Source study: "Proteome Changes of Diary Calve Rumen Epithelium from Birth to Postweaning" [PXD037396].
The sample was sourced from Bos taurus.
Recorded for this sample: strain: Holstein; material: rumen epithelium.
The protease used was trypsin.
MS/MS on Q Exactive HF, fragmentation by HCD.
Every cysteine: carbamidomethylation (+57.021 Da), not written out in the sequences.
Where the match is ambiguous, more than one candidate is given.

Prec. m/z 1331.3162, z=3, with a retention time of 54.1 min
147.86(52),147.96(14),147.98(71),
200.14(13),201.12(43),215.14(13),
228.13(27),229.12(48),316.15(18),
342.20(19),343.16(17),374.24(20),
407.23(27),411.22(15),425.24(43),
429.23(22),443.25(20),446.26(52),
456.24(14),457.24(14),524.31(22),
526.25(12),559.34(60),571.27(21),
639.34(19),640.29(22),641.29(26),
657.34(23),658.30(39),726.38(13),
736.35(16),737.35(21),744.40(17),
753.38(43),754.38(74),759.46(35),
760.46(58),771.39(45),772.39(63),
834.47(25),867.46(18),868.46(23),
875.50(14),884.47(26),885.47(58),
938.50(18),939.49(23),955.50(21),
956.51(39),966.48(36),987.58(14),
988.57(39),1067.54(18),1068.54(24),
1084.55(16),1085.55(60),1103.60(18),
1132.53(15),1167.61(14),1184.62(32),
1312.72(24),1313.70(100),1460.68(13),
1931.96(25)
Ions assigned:
  201.12 a2
  229.12 b2
  342.20 b3
  374.24 y3
  425.24 b4-H2O
  443.25 b4
  524.31 b5-H2O
  639.34 b6-H2O
  657.34 b6
  834.47 y7
  966.48 y16 2+
  1132.53 y19 2+
  1931.96 y16
Assignment: EVLTVDLTTTNLEWLN[Deamidated]GCPPPYHTFEEPTYVNLK (tentative, 50%) or something unlisted (tentative, 50%)